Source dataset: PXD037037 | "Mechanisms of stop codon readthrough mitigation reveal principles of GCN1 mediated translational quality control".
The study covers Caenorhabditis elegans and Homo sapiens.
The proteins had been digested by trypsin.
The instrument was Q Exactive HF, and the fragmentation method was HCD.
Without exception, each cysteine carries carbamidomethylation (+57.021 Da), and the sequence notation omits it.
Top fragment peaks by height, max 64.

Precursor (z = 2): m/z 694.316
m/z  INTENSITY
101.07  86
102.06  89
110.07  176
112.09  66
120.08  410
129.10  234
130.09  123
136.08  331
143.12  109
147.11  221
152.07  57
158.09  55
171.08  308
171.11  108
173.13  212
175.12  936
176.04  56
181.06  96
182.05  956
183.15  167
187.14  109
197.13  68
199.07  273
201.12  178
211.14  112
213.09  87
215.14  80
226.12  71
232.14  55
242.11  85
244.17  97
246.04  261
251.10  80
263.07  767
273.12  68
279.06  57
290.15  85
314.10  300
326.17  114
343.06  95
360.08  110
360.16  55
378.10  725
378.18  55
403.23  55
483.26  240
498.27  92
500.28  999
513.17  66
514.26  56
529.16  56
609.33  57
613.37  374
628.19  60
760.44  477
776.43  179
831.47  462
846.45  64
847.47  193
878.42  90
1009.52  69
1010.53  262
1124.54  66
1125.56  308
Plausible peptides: no reliable match